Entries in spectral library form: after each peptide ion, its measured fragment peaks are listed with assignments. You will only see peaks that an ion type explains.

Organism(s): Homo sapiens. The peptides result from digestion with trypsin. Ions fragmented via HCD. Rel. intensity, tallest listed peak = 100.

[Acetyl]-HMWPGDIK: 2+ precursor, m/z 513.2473
moz=110.071 | relInt=7 | assignment=immonium H; moz=129.102 | relInt=40 | assignment=y1-H2O; moz=130.086 | relInt=38 | assignment=y1-NH3;
moz=147.113 | relInt=93 | assignment=y1; moz=152.081 | relInt=94 | assignment=a1; moz=180.076 | relInt=23 | assignment=b1;
moz=242.188 | relInt=6 | assignment=y2-H2O; moz=260.197 | relInt=100 | assignment=y2; moz=270.108 | relInt=23 | assignment=int PGD;
moz=283.122 | relInt=28 | assignment=a2; moz=293.106 | relInt=39 | assignment=b2-H2O; moz=311.117 | relInt=62 | assignment=b2;
moz=318.128 | relInt=5 | assignment=int MW; moz=383.194 | relInt=10 | assignment=int PGDI; moz=456.187 | relInt=18 | assignment=int WPGD;
moz=479.186 | relInt=27 | assignment=b3-H2O; moz=497.196 | relInt=60 | assignment=b3; moz=504.241 | relInt=41 | assignment=p-H2O(2+);
moz=529.298 | relInt=74 | assignment=y5; moz=697.370 | relInt=8 | assignment=y6-H2O; moz=715.376 | relInt=80 | assignment=y6;
moz=748.287 | relInt=28 | assignment=b6-H2O; moz=766.297 | relInt=87 | assignment=b6; moz=846.417 | relInt=40 | assignment=y7;
moz=879.379 | relInt=11 | assignment=b7
Conf.: 99%

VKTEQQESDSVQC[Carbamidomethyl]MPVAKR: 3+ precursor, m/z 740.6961
moz=101.071 | relInt=17 | assignment=immonium Q; moz=133.043 | relInt=9 | assignment=immonium C(cam); moz=175.118 | relInt=24 | assignment=y1;
moz=228.170 | relInt=26 | assignment=b2; moz=285.689 | relInt=17 | assignment=y5(2+); moz=289.096 | relInt=5 | assignment=int QC[Carbamidomethyl];
moz=303.213 | relInt=6 | assignment=y2; moz=329.217 | relInt=5 | assignment=b3; moz=351.208 | relInt=5 | assignment=y6(2+);
moz=374.250 | relInt=12 | assignment=y3; moz=431.225 | relInt=9 | assignment=y7(2+); moz=458.260 | relInt=5 | assignment=b4;
moz=486.741 | relInt=16 | assignment=y8-NH3(2+); moz=495.254 | relInt=12 | assignment=y8(2+); moz=523.242 | relInt=5 | assignment=b9(2+);
moz=557.752 | relInt=7 | assignment=b10-H2O(2+); moz=566.758 | relInt=9 | assignment=b10(2+); moz=570.371 | relInt=100 | assignment=y5;
moz=588.304 | relInt=6 | assignment=y10(2+); moz=607.286 | relInt=5 | assignment=b11-H2O(2+); moz=680.321 | relInt=5 | assignment=b12(2+);
moz=680.822 | relInt=5 | assignment=y12-NH3(2+); moz=701.411 | relInt=25 | assignment=y6; moz=707.673 | relInt=7 | assignment=y18(3+);
moz=714.378 | relInt=5 | assignment=b6; moz=734.690 | relInt=7 | assignment=p-H2O(3+); moz=735.023 | relInt=11 | assignment=p-NH3(3+);
moz=760.336 | relInt=6 | assignment=b13(2+); moz=817.881 | relInt=5 | assignment=y14(2+); moz=861.441 | relInt=49 | assignment=y7;
moz=873.396 | relInt=5 | assignment=y15-NH3(2+); moz=881.916 | relInt=6 | assignment=y15(2+); moz=946.432 | relInt=8 | assignment=y16(2+);
moz=972.475 | relInt=7 | assignment=y8-NH3; moz=987.953 | relInt=5 | assignment=y17-H2O(2+); moz=989.502 | relInt=32 | assignment=y8;
moz=996.956 | relInt=38 | assignment=y17(2+); moz=1045.475 | relInt=8 | assignment=b9; moz=1114.501 | relInt=11 | assignment=b10-H2O;
moz=1132.510 | relInt=14 | assignment=b10; moz=1231.580 | relInt=10 | assignment=b11
Conf.: 98%

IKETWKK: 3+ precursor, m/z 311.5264
moz=129.103 | relInt=100 | assignment=y1-H2O; moz=130.087 | relInt=19 | assignment=y1-NH3; moz=147.114 | relInt=28 | assignment=y1;
moz=159.093 | relInt=16 | assignment=immonium W; moz=240.136 | relInt=8 | assignment=int KE-H2O; moz=242.188 | relInt=2 | assignment=b2;
moz=257.199 | relInt=5 | assignment=y2-H2O; moz=258.147 | relInt=5 | assignment=int KE; moz=258.181 | relInt=3 | assignment=y2-NH3;
moz=260.141 | relInt=4 | assignment=int TW-CO; moz=275.210 | relInt=16 | assignment=y2; moz=281.674 | relInt=4 | assignment=y4(2+);
moz=288.137 | relInt=8 | assignment=int TW; moz=305.523 | relInt=4 | assignment=p-H2O(3+); moz=305.853 | relInt=5 | assignment=p-NH3(3+);
moz=315.184 | relInt=11 | assignment=int WK; moz=337.190 | relInt=30 | assignment=y5-H2O(2+); moz=341.184 | relInt=2 | assignment=int KET-H2O;
moz=346.195 | relInt=6 | assignment=y5(2+); moz=359.195 | relInt=3 | assignment=int KET; moz=371.231 | relInt=2 | assignment=b3;
moz=399.168 | relInt=5 | assignment=int ETW-H2O; moz=401.239 | relInt=14 | assignment=y6-H2O(2+); moz=401.731 | relInt=47 | assignment=y6-NH3(2+);
moz=410.243 | relInt=75 | assignment=y6(2+); moz=416.231 | relInt=3 | assignment=int TWK; moz=417.179 | relInt=2 | assignment=int ETW;
moz=461.290 | relInt=11 | assignment=y3; moz=544.330 | relInt=2 | assignment=y4-H2O; moz=545.273 | relInt=11 | assignment=int KETW;
moz=562.340 | relInt=23 | assignment=y4; moz=673.373 | relInt=25 | assignment=y5-H2O; moz=691.383 | relInt=44 | assignment=y5
Conf.: 99%

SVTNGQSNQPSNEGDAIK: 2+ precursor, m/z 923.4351
moz=129.103 | relInt=3 | assignment=y1-H2O; moz=130.087 | relInt=4 | assignment=y1-NH3; moz=147.113 | relInt=13 | assignment=y1;
moz=159.113 | relInt=18 | assignment=a2; moz=187.108 | relInt=7 | assignment=b2; moz=273.120 | relInt=4 | assignment=int TNG;
moz=459.222 | relInt=4 | assignment=b5; moz=503.283 | relInt=16 | assignment=y5; moz=600.224 | relInt=5 | assignment=int PSNEGD;
moz=632.327 | relInt=6 | assignment=y6; moz=830.381 | relInt=5 | assignment=y16(2+); moz=898.412 | relInt=4 | assignment=b9-H2O;
moz=899.390 | relInt=11 | assignment=b9-NH3; moz=914.427 | relInt=7 | assignment=p-H2O(2+); moz=930.454 | relInt=100 | assignment=y9;
moz=1058.520 | relInt=12 | assignment=y10; moz=1172.558 | relInt=13 | assignment=y11; moz=1259.591 | relInt=25 | assignment=y12
Conf.: 99%

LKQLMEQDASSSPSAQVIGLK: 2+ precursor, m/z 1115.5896
moz=129.102 | relInt=48 | assignment=y1-H2O; moz=147.113 | relInt=10 | assignment=y1; moz=242.150 | relInt=31 | assignment=int QL;
moz=242.186 | relInt=35 | assignment=b2; moz=317.217 | relInt=100 | assignment=y3; moz=370.243 | relInt=59 | assignment=b3;
moz=373.188 | relInt=12 | assignment=int QLM; moz=398.238 | relInt=29 | assignment=int QVIG; moz=430.299 | relInt=75 | assignment=y4;
moz=483.330 | relInt=30 | assignment=b4; moz=529.371 | relInt=36 | assignment=y5; moz=614.368 | relInt=32 | assignment=b5;
moz=657.432 | relInt=12 | assignment=y6; moz=743.415 | relInt=29 | assignment=b6; moz=853.470 | relInt=10 | assignment=b7-H2O;
moz=871.466 | relInt=36 | assignment=b7; moz=900.945 | relInt=12 | assignment=b17(2+); moz=912.555 | relInt=75 | assignment=y9;
moz=986.004 | relInt=11 | assignment=b19(2+); moz=986.490 | relInt=61 | assignment=b8; moz=995.001 | relInt=32 | assignment=y19(2+);
moz=1057.529 | relInt=28 | assignment=b9; moz=1086.606 | relInt=39 | assignment=y11; moz=1106.577 | relInt=15 | assignment=p-H2O(2+);
moz=1107.087 | relInt=29 | assignment=p-NH3(2+); moz=1144.555 | relInt=11 | assignment=b10; moz=1173.645 | relInt=71 | assignment=y12;
moz=1244.680 | relInt=61 | assignment=y13; moz=1318.616 | relInt=36 | assignment=b12; moz=1359.711 | relInt=67 | assignment=y14;
moz=1470.735 | relInt=12 | assignment=y15-NH3; moz=1487.761 | relInt=35 | assignment=y15; moz=1616.798 | relInt=53 | assignment=y16;
moz=1617.809 | relInt=59 | assignment=y16 13C; moz=1747.843 | relInt=26 | assignment=y17; moz=1748.852 | relInt=33 | assignment=y17 13C
Conf.: 99%